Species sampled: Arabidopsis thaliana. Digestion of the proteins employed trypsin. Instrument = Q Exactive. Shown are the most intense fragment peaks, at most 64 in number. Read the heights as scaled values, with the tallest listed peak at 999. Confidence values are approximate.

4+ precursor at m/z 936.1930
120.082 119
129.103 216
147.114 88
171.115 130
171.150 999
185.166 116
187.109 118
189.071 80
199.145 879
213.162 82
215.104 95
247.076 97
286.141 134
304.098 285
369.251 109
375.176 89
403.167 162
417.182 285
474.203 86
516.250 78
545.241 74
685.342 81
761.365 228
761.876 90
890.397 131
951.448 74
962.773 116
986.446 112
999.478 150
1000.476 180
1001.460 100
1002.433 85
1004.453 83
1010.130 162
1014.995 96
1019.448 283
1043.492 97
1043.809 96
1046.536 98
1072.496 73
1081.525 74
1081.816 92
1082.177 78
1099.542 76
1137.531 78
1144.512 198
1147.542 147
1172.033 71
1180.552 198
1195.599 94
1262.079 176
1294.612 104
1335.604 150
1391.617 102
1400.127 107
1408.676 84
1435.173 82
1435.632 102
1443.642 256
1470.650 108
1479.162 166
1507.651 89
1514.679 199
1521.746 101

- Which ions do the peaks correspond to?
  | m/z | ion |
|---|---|
| 147.114 | y1 |
| 761.365 | y7 |
| 890.397 | y8 |
| 1019.448 | y9 |
| 1147.542 | y10 |
| 1294.612 | y11 |
| 1408.676 | y12 |
| 1521.746 | y13 |
| 1014.995 | y17 2+ |
| 1072.496 | y18 2+ |
| 1180.552 | y20 2+ |
| 1262.079 | y21 2+ |
| 1335.604 | y22 2+ |
| 1400.127 | y23 2+ |
| 1443.642 | y24 2+ |
| 962.773 | y24 3+ |
| 1479.162 | y25 2+ |
| 986.446 | y25 3+ |
| 1514.679 | y26 2+ |
| 1010.130 | y26 3+ |
| 199.145 | b2 |
| 369.251 | b4 |
| 951.448 | b25 3+ |
| 129.103 | y1-H2O |
| 516.250 | y5-NH3 |
| 1002.433 | y9-NH3 |
| 1391.617 | y12-NH3 |
| 1172.033 | y20-NH3 2+ |
| 1470.650 | y25-NH3 2+ |
| 171.150 | a2 |
| 171.115 | IG internal |
| 185.166 | VI-CO internal |
| 187.109 | DV-CO internal |
| 189.071 | GM internal |
| 213.162 | VI internal |
| 215.104 | DV internal |
| 247.076 | MD internal |
| 286.141 | DVA internal |
| 304.098 | GMD internal |
| 403.167 | GMDV internal |
| 417.182 | IGMD internal |
| 120.082 | F immonium |

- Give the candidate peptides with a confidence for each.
  VVIGMDVAASEFYSEDKTYDLNFKEENNNGSQK (confidence 0.99)